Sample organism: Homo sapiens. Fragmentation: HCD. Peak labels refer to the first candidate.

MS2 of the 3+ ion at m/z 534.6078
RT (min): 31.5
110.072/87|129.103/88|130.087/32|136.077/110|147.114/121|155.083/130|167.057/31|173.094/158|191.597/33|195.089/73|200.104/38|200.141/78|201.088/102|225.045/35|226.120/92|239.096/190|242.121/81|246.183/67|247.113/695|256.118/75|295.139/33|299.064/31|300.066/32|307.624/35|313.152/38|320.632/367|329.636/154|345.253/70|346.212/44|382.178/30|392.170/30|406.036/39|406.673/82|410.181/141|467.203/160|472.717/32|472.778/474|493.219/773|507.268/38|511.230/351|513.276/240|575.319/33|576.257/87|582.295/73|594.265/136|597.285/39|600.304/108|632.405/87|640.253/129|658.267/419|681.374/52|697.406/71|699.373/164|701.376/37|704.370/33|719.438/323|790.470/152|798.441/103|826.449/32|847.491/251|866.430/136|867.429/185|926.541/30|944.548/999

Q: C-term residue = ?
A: K = lysine.

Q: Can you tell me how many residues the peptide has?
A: The peptide is 16 residues long.

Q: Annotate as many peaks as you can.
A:
147.114 → y1 +K
246.183 → y2 +V
345.253 → y3 +V
632.405 → y6 +SSL
719.438 → y7 +S
790.470 → y8 +A
847.491 → y9 +G
944.548 → y10 +P
472.778 → y10^2
704.370 → y14^2
195.089 → b2 +HG
410.181 → b4 +SQ
511.230 → b5 +T
256.118 → b5^2
658.267 → b6 +M[Oxidation]
329.636 → b6^2
406.673 → b8^2 +PG
129.103 → y1-H2O
130.087 → y1-NH3
926.541 → y10-H2O
392.170 → b4-H2O
493.219 → b5-H2O
247.113 → b5-H2O^2
594.265 → b6-CH4SO
640.253 → b6-H2O
320.632 → b6-H2O^2
513.276 → p-CH4SO^3
155.083 → int. PG
226.120 → int. PGA
313.152 → int. PGAS
110.072 → Imm-H

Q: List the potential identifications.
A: HGSQTM[Oxidation]PGASSSLVVK 99%